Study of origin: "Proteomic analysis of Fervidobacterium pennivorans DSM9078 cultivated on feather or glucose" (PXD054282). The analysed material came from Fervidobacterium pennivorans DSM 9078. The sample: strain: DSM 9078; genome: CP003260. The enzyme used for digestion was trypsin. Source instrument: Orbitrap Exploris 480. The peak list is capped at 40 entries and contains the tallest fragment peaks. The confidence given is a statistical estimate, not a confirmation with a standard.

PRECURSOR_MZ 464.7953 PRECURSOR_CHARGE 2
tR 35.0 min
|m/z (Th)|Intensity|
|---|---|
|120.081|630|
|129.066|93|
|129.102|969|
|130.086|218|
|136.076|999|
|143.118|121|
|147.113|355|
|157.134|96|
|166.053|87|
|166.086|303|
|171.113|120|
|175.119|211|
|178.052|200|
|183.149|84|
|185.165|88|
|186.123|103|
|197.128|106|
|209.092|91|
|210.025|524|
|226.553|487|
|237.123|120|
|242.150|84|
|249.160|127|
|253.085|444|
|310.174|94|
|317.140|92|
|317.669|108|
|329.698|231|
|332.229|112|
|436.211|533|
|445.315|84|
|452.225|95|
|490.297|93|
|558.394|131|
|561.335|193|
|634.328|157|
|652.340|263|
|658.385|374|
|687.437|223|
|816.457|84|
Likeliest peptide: GALELIGKK (good)
Monoisotopic mass: 927.5753 Da | Precursor error: +0.8 ppm | Explained intensity: 24% | Bond coverage: 6 of 8 | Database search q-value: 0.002 | From protein: Flavin-nucleotide-binding protein (Ferpe_1724, H9UE37) | Position in protein: 112-120 | Neutral mass: 927.576 Da | Order taken from the database: G1-A2, G7-K8
Assignments: y1-H2O = 129.102, y1 = 147.113, y6 = 687.437, y1-NH3 = 130.086, y5 = 558.394, y3 = 332.229, b2 = 129.066, b3 = 242.150, y4 = 445.315
Further peaks fit a co-eluting peptide: LGTPALTTR, 2+, precursor 465.27. Ions: b2 = 171.113, y1 = 175.119, y4 = 490.297, y5 = 561.335, y6 = 658.385, y8 = 816.457